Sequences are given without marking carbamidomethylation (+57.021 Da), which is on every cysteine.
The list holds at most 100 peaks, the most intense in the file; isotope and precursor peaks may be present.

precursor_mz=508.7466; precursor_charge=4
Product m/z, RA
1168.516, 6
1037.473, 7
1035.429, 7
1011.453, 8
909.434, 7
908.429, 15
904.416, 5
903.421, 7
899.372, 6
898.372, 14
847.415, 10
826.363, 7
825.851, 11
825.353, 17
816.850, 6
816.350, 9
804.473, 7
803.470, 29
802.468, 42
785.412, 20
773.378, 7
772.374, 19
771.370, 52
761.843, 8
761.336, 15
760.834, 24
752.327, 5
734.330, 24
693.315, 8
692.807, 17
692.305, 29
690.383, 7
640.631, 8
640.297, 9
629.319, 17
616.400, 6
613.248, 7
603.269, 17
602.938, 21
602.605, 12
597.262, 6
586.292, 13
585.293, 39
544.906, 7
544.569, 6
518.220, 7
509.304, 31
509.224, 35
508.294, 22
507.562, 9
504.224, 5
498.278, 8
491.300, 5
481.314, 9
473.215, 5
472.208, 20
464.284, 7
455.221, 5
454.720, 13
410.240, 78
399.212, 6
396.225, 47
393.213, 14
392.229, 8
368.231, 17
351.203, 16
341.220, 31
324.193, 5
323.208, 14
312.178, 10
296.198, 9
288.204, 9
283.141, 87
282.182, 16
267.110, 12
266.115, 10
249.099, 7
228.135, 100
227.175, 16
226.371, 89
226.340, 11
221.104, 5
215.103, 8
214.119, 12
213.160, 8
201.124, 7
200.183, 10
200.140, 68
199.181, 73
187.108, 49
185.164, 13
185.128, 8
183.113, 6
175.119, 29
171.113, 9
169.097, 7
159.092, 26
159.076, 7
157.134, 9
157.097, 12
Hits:
1) LLGVEHSQMEHWLCHR	0.99
Explained intensity: 33%; Protein match: Unconventional myosin-Vb (MYO5B, Q9ULV0)
Matched peaks: imm(W) at 159.092, y1 at 175.119, a2 at 199.181, a2 M+1 at 200.183, b2 at 227.175, y2 at 312.178, y6 2+ at 454.720, y6 2+ M+1 at 455.221, y3 at 472.208, y3 M+1 at 473.215, y4 at 585.293, y4 M+1 at 586.292, internal-HWLC at 597.262, y14 3+ at 602.605, y14 3+ M+1 at 602.938, y14 3+ M+2 at 603.269, y15 3+ at 640.297, y15 3+ M+1 at 640.631, y10 2+ at 692.305, y10 2+ M+1 at 692.807, y10 2+ M+2 at 693.315, y11-NH3 2+ at 752.327, y11 2+ at 760.834, y11 2+ M+1 at 761.336, y11 2+ M+2 at 761.843, y5 at 771.370, y5 M+1 at 772.374, y5 M+2 at 773.378, y12-H2O 2+ at 816.350, y12-H2O 2+ M+1 at 816.850, y12 2+ at 825.353, y12 2+ M+1 at 825.851, y6 at 908.429, y6 M+1 at 909.434, y7 at 1037.473, y8 at 1168.516

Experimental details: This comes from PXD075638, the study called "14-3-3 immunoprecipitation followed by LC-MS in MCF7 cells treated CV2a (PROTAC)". Sample source (organism): Homo sapiens. The study tests whether a molecular glue-based PROTAC (CV2a), linking a 14-3-3/ERα stabilizer to a VHL ligand, stabilizes the 14-3-3/ERα complex in cells. MCF7 cells were treated with vehicle (DMSO) or 10 µM CV2a for 6 or 24 h, and endogenous 14-3-3 was immunoprecipitated and its interactors were profiled by label-free LC-MS/MS. Conditions of this sample: strain: MCF7; material: cells; extract: pan-14-3-3 immunoprecipitation. Digestion of the proteins employed trypsin. Note that the data were acquired on Orbitrap Exploris 480 with HCD fragmentation.